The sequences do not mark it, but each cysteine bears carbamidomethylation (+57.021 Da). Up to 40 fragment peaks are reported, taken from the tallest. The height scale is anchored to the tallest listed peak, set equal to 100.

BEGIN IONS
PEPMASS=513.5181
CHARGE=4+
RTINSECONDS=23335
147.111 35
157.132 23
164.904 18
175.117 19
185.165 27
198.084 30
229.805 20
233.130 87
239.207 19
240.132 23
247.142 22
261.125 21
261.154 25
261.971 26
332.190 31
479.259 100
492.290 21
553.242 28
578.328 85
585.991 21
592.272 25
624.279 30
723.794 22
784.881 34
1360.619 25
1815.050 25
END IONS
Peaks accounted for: 147.111 = y1 +K, 261.154 = y2 +N, 332.190 = y3 +A, 479.259 = y4 +F, 240.132 = y4 2+, 578.328 = y5 +V, 261.125 = b2 +M[+15.9949]L, 553.242 = b9 2+, 624.279 = b11 2+ +AA, 1360.619 = b12 +L, 233.130 = a2, 247.142 = internal VF
Putative peptide: M[+15.9949]LSEDELRDAALLVFANK 0.99
Modifications: oxidation on M1
Molecular formula: C89H147N23O30S
Precursor mass error: +1.4 ppm
Source protein: ADP-ribosylation factor (TRIADDRAFT_63238, B3RQZ1)
Location: 110-127
Neutral mass: 2050.043 Da
Order not fixed by the main ion series: M1-L2, S3-D9

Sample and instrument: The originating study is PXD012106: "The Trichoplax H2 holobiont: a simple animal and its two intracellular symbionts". Taxonomy: Trichoplax sp. H2. The sample: material: whole animals. Proteins were digested with trypsin. MS2 spectra: HCD, acquired on Q Exactive.